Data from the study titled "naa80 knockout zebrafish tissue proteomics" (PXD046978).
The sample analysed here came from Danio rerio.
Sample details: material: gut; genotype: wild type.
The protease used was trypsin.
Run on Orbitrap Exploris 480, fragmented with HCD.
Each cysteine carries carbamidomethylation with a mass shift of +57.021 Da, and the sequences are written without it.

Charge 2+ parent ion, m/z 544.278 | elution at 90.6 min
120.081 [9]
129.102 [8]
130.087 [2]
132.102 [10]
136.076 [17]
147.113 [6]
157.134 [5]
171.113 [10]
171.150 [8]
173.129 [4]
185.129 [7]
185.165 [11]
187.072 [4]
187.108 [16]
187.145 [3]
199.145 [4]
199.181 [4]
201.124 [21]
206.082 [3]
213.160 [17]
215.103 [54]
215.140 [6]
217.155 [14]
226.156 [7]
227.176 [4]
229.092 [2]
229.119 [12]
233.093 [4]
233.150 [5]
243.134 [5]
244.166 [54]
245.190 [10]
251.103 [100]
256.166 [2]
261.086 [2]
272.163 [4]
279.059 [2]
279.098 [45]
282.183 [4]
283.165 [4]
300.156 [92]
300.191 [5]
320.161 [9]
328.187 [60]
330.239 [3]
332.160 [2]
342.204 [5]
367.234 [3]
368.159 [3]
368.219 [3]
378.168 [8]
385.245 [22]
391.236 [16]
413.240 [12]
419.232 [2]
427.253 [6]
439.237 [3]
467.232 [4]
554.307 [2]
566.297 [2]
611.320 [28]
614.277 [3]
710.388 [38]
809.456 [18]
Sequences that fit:
  DYVVGYFPK [0.99]
Calculated monoisotopic mass: 1086.5386 Da; Explained intensity: 46%; Bonds covered: 6 of 8; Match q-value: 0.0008; Protein: Lysosomal alpha-glucosidase isoform X1 (gaa2, A0A8M3AXU8); Residues: 793-801; Organism: Danio rerio; Neutral mass: 1086.541 Da; Residues the ladder does not order: D1-Y2, G5-Y6
Ions assigned: 120.08 immonium F, 129.10 y1-18, 130.09 y1-17, 136.08 immonium Y, 147.11 y1, 171.15 internal-VV-28, 199.15 internal-VV, 226.16 y2-18, 244.17 y2, 251.10 a2, 256.17 internal-VVG, 261.09 b2-18, 279.10 b2, 320.16 internal-VGY, 368.16 internal-GYF, 378.17 b3, 391.24 y3, 419.23 internal-YVVG, 467.23 internal-VGYF, 611.32 y5, 710.39 y6, 809.46 y7